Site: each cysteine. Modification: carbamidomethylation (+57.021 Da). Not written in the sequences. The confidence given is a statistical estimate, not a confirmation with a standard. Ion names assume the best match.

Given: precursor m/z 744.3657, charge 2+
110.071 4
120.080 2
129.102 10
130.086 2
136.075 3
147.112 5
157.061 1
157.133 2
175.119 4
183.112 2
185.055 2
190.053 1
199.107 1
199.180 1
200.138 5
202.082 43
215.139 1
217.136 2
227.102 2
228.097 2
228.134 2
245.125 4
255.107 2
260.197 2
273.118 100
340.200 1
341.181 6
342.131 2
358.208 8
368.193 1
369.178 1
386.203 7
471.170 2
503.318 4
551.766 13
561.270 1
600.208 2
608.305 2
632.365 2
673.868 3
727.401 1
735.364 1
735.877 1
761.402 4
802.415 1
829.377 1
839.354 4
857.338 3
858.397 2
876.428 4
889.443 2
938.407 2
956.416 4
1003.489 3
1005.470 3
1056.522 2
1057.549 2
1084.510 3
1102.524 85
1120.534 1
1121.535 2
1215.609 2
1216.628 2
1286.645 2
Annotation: {"147.112": "y1", "503.318": "y5", "632.365": "y6", "761.402": "y7", "876.428": "y8", "1005.470": "y9", "1102.524": "y10", "551.766": "y10++", "1215.609": "y11", "608.305": "y11++", "1286.645": "y12", "202.082": "b2", "273.118": "b3", "386.203": "b4", "129.102": "y1-H2O", "130.086": "y1-NH3", "1084.510": "y10-H2O", "185.055": "b2-NH3", "255.107": "b3-H2O", "368.193": "b4-H2O", "369.178": "b4-NH3", "245.125": "a3", "358.208": "a4", "735.364": "p-H2O++", "199.107": "internal PE-CO", "227.102": "internal PE", "342.131": "internal PED", "471.170": "internal PEDE"}
Ranking:
  SNAIPEDEEGSLVK | high, 99%
Mods: none | Formula: C62H102N16O26 | Calculated monoisotopic mass: 1486.7151 Da | Mass error: +1.2 ppm | Cleavages seen: 9 of 13 | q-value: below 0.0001 | Precursor neutral mass: 1486.717 Da

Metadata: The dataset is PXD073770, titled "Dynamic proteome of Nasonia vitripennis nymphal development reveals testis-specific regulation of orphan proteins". Derived from Nasonia vitripennis. Digestion: trypsin. The mass spectrometer used for acquisition was Q Exactive HF.